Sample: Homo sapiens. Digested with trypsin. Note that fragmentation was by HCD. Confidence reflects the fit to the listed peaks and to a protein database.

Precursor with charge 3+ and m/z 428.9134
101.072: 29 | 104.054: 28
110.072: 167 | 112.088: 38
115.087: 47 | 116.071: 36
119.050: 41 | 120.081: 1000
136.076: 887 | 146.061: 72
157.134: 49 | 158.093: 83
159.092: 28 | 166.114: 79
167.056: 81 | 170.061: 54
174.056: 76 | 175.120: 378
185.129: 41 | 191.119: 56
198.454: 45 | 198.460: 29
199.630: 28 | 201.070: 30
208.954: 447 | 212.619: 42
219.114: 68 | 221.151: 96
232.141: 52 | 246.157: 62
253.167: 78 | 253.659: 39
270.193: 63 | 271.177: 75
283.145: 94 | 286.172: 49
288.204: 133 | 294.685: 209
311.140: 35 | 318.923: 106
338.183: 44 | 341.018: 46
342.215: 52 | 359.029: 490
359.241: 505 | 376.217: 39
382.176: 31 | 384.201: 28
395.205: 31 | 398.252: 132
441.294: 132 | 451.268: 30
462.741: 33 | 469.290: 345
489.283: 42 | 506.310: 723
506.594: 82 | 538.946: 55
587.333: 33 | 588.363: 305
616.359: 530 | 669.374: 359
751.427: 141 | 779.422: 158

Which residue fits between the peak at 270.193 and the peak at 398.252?
Spacing 128.059 -> glutamine (Q), residue mass 128.059.

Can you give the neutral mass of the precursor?
The expression (m/z − 1.00728) × 3 evaluates to 1283.718 Da.

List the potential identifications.
- IRQAFYFALR [0.99]

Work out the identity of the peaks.
y1 +R	175.120
y2 +L	288.204
y3 +A	359.241
y4 +F	506.310
y4++	253.659
y5 +Y	669.374
b2 +IR	270.193
b3 +Q	398.252
b3++	199.630
b4 +A	469.290
b5 +F	616.359
b6 +Y	779.422
y1-NH3	158.093
y2-NH3	271.177
y3-NH3	342.215
y4-NH3	489.283
b2-NH3	253.167
b3-NH3++	191.119
a4	441.294
a5	588.363
a6	751.427
internal-AL-CO	157.134
internal-AL	185.129
internal-AF	219.114
internal-FY-CO	283.145
internal-FY	311.140
internal-AFY	382.176
imm Q	101.072
imm R-NH3	112.088
imm F	120.081
imm Y	136.076

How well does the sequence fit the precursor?
The calculated m/z comes out at 428.9119, for an error of +3.5 ppm.